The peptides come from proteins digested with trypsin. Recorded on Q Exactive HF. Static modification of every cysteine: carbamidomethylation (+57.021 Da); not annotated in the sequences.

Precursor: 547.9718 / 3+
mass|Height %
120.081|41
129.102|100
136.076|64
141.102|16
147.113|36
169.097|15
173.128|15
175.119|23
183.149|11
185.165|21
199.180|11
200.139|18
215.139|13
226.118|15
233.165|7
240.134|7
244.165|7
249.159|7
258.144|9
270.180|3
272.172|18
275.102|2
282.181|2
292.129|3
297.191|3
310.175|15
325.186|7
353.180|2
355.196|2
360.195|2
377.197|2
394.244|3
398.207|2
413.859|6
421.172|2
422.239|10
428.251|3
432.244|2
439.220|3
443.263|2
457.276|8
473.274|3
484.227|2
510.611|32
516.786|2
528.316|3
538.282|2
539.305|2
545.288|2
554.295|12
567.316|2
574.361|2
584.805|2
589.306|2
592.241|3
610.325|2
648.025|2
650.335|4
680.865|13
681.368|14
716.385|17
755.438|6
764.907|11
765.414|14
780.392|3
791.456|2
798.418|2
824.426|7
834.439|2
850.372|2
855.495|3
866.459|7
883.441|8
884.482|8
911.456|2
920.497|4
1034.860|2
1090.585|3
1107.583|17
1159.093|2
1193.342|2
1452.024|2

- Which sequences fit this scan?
  IPAGPVPEKWKEYK, almost certain, 99%

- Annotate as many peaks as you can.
  129.102 (y_1-H2O); 136.076 (immonium Y); 147.113 (y_1); 183.149 (a_2); 226.118 (internal PAG); 282.181 (b_3); 310.175 (y_2); 325.186 (internal AGPV); 355.196 (internal PEK); 377.197 (y_5(2+)); 422.239 (internal PAGPV); 432.244 (y_6-H2O(2+)); 439.220 (y_3); 545.288 (y_8-H2O(2+)); 554.295 (y_8(2+)); 567.316 (y_4); 680.865 (y_11(2+)); 681.368 (y_11(2+) M+1); 716.385 (y_12(2+)); 764.907 (y_13(2+)); 765.414 (y_13(2+) M+1); 798.418 (internal PEKWKE); 1107.583 (y_8)

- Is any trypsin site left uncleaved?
  Cleavage did not occur after K9 and K11; the total is 2.